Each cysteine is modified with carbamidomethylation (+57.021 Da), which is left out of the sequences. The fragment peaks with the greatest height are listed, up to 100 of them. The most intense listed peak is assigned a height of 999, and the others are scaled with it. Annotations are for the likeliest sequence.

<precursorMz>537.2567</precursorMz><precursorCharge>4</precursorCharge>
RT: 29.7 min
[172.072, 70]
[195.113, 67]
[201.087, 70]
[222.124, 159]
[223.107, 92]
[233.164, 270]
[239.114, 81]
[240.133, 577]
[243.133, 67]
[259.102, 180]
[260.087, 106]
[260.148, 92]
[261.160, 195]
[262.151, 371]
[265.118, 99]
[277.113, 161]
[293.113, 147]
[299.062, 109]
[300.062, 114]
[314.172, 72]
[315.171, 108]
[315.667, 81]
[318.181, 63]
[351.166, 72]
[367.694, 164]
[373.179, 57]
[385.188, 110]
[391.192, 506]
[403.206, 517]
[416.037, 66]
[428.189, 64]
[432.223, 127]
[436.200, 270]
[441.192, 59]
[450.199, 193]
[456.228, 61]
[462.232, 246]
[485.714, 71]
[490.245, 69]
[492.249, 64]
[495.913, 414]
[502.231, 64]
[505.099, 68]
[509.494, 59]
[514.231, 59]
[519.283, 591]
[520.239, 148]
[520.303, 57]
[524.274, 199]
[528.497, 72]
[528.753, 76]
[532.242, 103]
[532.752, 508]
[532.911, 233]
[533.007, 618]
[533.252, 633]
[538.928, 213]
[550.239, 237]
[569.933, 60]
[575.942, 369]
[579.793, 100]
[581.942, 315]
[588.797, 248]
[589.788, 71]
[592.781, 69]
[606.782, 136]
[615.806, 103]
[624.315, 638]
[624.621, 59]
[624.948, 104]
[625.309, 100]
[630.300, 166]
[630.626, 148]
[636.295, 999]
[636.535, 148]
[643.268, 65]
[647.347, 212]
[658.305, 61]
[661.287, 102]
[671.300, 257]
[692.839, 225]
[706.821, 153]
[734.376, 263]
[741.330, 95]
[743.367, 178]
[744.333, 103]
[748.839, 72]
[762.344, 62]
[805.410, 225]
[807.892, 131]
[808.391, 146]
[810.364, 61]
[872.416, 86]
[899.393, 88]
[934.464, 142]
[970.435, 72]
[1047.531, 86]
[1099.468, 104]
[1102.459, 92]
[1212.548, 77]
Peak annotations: 636.30 y16+++ | 624.32 y11++ | 533.01 prec-NH3++++ | 519.28 y4 | 240.13 b2 | 403.21 y7++ | 532.75 prec-H2O++++ | 391.19 y3 | 495.91 y13+++ | 262.15 y2 | 581.94 y15+++ | 734.38 y6 | 671.30 b11++ | 588.80 y10++ | 462.23 y12+++ | 550.24 b9++ | 805.41 y7 | 692.84 y12++ | 538.93 y14+++ | 647.35 y5 | 524.27 y9++ | 450.20 b7++ | 743.37 y13++ | 367.69 y6++ | 222.12 b2-H2O | 706.82 b12++ | 293.11 YE internal | 808.39 y14++ 13C | 934.46 y8 | 606.78 b10++ | 807.89 y14++ | 385.19 b3-H2O | 315.17 y5-H2O++ | 1099.47 b9 | 744.33 b6-H2O | 532.24 b4 | 615.81 y11-NH3++ | 661.29 b5 | 579.79 y10-H2O++ | 265.12 YE-CO internal | 741.33 b13-H2O++ | 223.11 b2-NH3 | 260.15 y4++ | 899.39 b7 | 1047.53 y9 | 872.42 y15++ | 315.67 y5-NH3++ | 239.11 TH internal | 1212.55 b10 | 970.44 b8 | 314.17 AEL internal | 485.71 b8++ | 201.09 AE internal | 243.13 EL internal | 643.27 b5-H2O | 762.34 b6 | 441.19 b7-H2O++ | 514.23 b4-H2O | 373.18 y3-H2O
Best candidate: [Gln->pyro-Glu]-QKYEETHAELEASQKESR (confidence 99%)
Mods: cyclisation to pyroglutamate on the N-terminus
Chemical formula: C90H140N26O35
Calculated monoisotopic mass: 2144.9974 Da
Explained intensity: 71%
Backbone bonds with an ion: 15 of 17
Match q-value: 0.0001
Protein: Myosin-1 (Myh1, Q5SX40)
Species: Mus musculus

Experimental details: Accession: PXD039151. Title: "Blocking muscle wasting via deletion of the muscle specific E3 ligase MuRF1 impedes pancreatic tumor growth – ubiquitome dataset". Sample source (organism): Mus musculus. Conditions of this sample: material: tibialis anterior muscle (pooled); extract: diGly (K-ε-GG) ubiquitin remnant peptide enrichment. Proteolysis: trypsin. How were the spectra acquired? On Orbitrap Fusion Lumos, using HCD.